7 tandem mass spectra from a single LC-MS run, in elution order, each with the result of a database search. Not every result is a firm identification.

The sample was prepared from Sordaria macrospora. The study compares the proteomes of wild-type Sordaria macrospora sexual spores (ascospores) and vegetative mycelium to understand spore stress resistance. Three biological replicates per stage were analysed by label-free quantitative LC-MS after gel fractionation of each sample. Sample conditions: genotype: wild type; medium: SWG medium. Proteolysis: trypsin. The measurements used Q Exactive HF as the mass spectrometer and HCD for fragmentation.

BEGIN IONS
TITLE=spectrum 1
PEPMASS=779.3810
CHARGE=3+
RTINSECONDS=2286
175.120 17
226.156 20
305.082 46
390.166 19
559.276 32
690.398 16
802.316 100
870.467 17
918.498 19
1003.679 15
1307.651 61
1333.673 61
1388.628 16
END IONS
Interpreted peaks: y1 = 175.120, int. PK = 226.156, int. PYE = 390.166, y6 = 690.398, b8 = 802.316, y8 = 918.498, y11 = 1307.651
Rank 1: KGEDDAADPKPYEIDYAALPR isolated at M+2 (fairly high, 90%)

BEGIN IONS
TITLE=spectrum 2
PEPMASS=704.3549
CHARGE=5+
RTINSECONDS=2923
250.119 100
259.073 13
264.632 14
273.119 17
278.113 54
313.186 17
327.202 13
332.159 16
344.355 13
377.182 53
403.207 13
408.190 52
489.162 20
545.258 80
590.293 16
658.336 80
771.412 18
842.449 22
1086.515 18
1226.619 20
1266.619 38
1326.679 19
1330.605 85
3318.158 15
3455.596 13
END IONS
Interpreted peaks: int. NY-CO = 250.119, b3 = 273.119, int. NY = 278.113, int. VNV = 313.186, int. NVI = 327.202, int. NYV = 377.182, y3 = 408.190, int. PM[Oxidation]ED = 489.162, y4 = 545.258, y5 = 658.336, y6 = 771.412, y7 = 842.449, y9 = 1086.515, y11 = 1330.605
Rank 1: SANYVNVIVADKQEHLQYLPM[Oxidation]EDAIIHC[Carbamidomethyl]TK isolated at M+2 (medium, 80%); SANYVN[Deamidated]VIVADKQEHLQYLPM[Oxidation]EDAIIHC[Carbamidomethyl]TK isolated at M+1 (very low, 5%)

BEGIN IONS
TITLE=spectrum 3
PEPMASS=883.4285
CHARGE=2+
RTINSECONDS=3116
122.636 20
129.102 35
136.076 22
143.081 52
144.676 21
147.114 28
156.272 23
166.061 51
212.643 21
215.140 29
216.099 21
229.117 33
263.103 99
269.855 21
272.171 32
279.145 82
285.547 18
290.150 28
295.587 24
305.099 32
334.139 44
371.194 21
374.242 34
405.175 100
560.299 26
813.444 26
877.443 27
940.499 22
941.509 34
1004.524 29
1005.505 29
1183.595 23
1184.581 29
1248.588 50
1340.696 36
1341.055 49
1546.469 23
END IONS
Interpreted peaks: y1-H2O = 129.102, b2 = 143.081, y1 = 147.114, b3 = 290.150, int. AFD = 334.139, y3 = 374.242, b4 = 405.175, y5 = 560.299, y8-CH4SO = 813.444, y8 = 877.443, y10-CH4SO = 941.509, y10 = 1005.505, y13 = 1248.588
Rank 1: AAFDLGDAGAGIM[Oxidation]AN[Deamidated]NLK (fairly high, 95%)

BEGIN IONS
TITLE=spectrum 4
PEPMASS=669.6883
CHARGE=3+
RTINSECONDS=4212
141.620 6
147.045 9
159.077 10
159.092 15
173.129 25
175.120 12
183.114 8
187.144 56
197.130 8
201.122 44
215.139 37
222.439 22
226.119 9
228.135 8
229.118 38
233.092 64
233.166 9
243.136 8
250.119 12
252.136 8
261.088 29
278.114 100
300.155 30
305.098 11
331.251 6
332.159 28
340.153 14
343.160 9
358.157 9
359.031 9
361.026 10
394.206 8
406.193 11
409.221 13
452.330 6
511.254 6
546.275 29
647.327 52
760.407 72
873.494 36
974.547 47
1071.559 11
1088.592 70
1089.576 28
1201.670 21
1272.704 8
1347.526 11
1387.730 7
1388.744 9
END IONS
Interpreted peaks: y1 = 175.120, int. TI-CO = 187.144, int. TI-H2O = 197.130, int. VE-CO = 201.122, int. TI = 215.139, int. LN = 228.135, int. VE = 229.118, int. EL = 243.136, a2 = 250.119, b2-NH3 = 261.088, b2 = 278.114, int. LDA = 300.155, int. NVE = 343.160, y3 = 409.221, y4 = 546.275, y5 = 647.327, y6 = 760.407, y7 = 873.494, y8 = 974.547, y9-NH3 = 1071.559, y9 = 1088.592, y10 = 1201.670, y11 = 1272.704, y12 = 1387.730, y12 13C = 1388.744
Rank 1: YNVELDALNTIITHYAR isolated at M+1 (high, 99%)

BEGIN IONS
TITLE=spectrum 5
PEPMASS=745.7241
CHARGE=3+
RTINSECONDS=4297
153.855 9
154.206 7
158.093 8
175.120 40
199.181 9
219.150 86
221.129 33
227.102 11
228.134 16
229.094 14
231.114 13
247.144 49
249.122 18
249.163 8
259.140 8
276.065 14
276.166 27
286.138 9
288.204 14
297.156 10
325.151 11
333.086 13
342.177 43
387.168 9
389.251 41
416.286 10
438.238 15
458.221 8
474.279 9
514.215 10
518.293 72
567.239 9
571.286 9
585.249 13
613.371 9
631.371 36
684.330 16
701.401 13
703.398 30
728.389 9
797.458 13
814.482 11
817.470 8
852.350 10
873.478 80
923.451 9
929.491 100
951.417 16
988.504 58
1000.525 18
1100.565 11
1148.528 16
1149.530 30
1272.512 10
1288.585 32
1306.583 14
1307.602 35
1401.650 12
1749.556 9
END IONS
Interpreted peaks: y1-NH3 = 158.093, y1 = 175.120, a2 = 219.150, int. LN = 228.134, int. NGG = 229.094, b2 = 247.144, y2-NH3 = 259.140, int. C[Carbamidomethyl]D = 276.065, y2 = 276.166, int. C[Carbamidomethyl]DG = 333.086, int. LNGG = 342.177, y3 = 389.251, y4 = 518.293, b6-NH3 = 571.286, y5-H2O = 613.371, y5 = 631.371, b7 = 701.401, y6-NH3 = 728.389, b8-NH3 = 797.458, b8 = 814.482, y8 = 873.478, y9 = 988.504, y10 = 1148.528, y10 13C = 1149.530, y12-H2O = 1288.585
Rank 1: FVLNGGLIIGTC[Carbamidomethyl]DGANIEITR isolated at M+2 (fairly high, 85%); FVLN[Deamidated]GGLIIGTC[Carbamidomethyl]DGANIEITR isolated at M+1 (very low, 10%)

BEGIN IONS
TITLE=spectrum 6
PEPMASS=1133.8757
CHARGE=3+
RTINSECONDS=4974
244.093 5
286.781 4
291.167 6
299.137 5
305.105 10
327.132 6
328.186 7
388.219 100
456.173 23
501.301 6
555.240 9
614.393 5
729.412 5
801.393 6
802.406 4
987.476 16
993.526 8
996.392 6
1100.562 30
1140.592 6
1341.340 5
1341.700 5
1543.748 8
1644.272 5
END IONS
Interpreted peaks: int. NE = 244.093, y3 = 291.167, int. YY-CO = 299.137, int. YY = 327.132, int. VDI = 328.186, y4 = 388.219, int. PDNE = 456.173, y5 = 501.301, int. EVYY = 555.240, y6 = 614.393, y7 = 729.412, b7 = 801.393, b8 = 987.476, y9 = 993.526, b9 = 1100.562, y10 = 1140.592
Rank 1: DKETVDIWIPDNEVYYDYFTYDIIPSGK isolated at M+1 (fairly high, 85%); DKETVDIWIPDN[Deamidated]EVYYDYFTYDIIPSGK (very low, 5%)

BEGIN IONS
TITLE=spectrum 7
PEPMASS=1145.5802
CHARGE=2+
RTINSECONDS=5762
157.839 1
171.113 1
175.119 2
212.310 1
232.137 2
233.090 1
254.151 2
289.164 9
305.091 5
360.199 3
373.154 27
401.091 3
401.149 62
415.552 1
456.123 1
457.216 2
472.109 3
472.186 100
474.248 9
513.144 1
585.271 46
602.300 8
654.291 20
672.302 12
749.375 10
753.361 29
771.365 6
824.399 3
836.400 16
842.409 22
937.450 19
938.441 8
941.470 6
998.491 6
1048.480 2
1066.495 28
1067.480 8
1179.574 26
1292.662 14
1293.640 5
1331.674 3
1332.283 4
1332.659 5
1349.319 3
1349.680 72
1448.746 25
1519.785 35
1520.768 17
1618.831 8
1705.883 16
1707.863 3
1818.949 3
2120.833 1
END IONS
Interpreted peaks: int. VA = 171.113, y1 = 175.119, y3 = 289.164, y4 = 360.199, a4 = 373.154, b4 = 401.149, y5-NH3 = 457.216, b5 = 472.186, b6 = 585.271, y6 = 602.300, b7-H2O = 654.291, b7 = 672.302, y7 = 749.375, b8-H2O = 753.361, b8 = 771.365, b9-H2O = 824.399, y8 = 836.400, b9 = 842.409, y9 = 937.450, b10 = 941.470, b11 = 998.491, y10-H2O = 1048.480, y10 = 1066.495, y11 = 1179.574, y12 = 1292.662, y13-H2O = 1331.674, y13-NH3 = 1332.659, y13 = 1349.680, y14 = 1448.746, y15 = 1519.785, y17 = 1705.883
Rank 1: C[Pyro-carbamidomethyl]TGVALSVAVGLLETSFQNAGGR (medium, 70%)